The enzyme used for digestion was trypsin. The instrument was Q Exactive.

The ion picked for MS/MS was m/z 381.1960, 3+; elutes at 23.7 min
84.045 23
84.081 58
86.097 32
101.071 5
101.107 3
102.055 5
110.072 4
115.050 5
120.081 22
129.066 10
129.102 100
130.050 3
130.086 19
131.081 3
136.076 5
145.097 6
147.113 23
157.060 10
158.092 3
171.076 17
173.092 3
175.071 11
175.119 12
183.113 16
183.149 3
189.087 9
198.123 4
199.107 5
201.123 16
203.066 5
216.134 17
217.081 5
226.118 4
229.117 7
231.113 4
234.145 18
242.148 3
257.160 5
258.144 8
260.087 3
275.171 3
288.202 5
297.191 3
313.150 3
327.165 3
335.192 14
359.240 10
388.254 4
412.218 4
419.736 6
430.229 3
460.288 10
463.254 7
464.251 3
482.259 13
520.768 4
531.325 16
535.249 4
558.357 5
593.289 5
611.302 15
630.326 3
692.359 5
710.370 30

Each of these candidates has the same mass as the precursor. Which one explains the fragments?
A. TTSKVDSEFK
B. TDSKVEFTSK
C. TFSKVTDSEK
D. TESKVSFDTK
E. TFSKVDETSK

Selected: B, TDSKVEFTSK. How many b and y ions does each candidate match? 3 for A, 10 for B, 3 for C, 2 for D and 5 for E.

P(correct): 99%
Peak identities: 84.05 [imm. E-H2O], 84.08 [imm. K-NH3], 101.11 [imm. K], 102.06 [imm. E], 120.08 [imm. F], 129.10 [y1-H2O+], 130.09 [y1-NH3+], 147.11 [y1+], 189.09 [a2+], 216.13 [y2-H2O+], 217.08 [b2+], 234.15 [y2+], 335.19 [y3+], 419.74 [y7++], 430.23 [internal DSKV], 463.25 [y8++], 464.25 [y4-H2O+], 482.26 [y4+], 520.77 [y9++], 593.29 [y5-H2O+], 611.30 [y5+], 692.36 [y6-H2O+], 710.37 [y6+]